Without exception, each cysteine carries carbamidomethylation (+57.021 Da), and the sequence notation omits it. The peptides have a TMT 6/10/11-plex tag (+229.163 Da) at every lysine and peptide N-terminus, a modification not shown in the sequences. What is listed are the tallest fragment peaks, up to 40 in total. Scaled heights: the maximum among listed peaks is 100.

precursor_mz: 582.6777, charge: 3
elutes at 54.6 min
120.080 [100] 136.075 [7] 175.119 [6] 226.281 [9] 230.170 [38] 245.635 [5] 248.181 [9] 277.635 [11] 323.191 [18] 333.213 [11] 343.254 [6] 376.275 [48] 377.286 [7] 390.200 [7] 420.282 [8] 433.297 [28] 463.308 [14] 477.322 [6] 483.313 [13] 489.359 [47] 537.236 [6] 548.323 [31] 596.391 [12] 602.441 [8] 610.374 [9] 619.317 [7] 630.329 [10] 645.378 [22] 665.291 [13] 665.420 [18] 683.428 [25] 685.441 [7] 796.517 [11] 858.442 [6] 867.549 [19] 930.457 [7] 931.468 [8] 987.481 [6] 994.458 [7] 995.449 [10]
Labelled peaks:
* 376.28 = y1 +K
* 433.30 = y2 +G
* 548.32 = y3 +N(deam)
* 645.38 = y4 +P
* 323.19 = y4++
* 483.31 = b3 +GPV
* 596.39 = b4 +L
* 683.43 = b5 +S
* 796.52 = b6 +L
* 867.55 = b7 +A
* 665.42 = b5-H2O
* 120.08 = imm(F)
* 230.17 = tag ion
Potential peptides:
1) GPVLSLAFSPN(deam)GK 99%
Modifications: deamidation on N11
Calculated monoisotopic mass: 1745.0129 Da
Matched intensity: 60%
Bonds covered: 9 of 12
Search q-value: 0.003
Precursor neutral mass: 1745.011 Da
Residues the ladder does not order: G1-V3, F8-S9

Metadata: The origin of the sample is Homo sapiens. Cell pellets lysed in SDT buffer, FASP trypsin digestion, TMT 6-plex labelling, high-pH reverse-phase fractionation, nanoLC C18 separation, Orbitrap data-dependent top10 HCD acquisition in positive mode. Sample details: strain: SaOS-2; material: osteosarcoma cells; tmt mix: MST4 overexpression and empty vector control, three replicates each. enzyme=trypsin. The measurements used Orbitrap Fusion as the mass spectrometer and HCD for fragmentation.